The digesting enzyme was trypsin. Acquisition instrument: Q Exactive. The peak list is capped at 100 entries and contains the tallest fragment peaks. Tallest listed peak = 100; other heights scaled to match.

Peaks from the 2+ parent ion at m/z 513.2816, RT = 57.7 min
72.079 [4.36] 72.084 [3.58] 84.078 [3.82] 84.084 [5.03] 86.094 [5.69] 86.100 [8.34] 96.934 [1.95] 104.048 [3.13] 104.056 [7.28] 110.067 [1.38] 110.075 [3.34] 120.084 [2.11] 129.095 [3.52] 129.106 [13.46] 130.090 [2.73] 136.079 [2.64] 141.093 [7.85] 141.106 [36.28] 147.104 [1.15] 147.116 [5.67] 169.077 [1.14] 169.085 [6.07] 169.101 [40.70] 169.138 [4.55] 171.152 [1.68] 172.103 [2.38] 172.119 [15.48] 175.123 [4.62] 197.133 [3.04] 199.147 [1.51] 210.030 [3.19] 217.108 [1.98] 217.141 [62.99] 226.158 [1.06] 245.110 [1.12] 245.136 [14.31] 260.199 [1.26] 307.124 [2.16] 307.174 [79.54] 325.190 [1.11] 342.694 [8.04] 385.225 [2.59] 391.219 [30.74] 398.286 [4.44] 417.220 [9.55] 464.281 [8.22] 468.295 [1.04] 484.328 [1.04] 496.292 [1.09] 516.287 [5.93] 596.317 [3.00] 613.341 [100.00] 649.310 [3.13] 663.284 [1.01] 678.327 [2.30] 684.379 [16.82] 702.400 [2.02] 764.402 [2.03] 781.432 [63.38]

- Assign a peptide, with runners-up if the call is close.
  MLPAPVQNR
Assignment confidence: 99%

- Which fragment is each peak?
  V immonium: 72.079
y5 2+: 307.174
y6 2+: 342.694
y7 2+: 391.219
y3: 417.220
y4: 516.287
y5-NH3: 596.317
y5: 613.341
y6: 684.379
y7-NH3: 764.402
y7: 781.432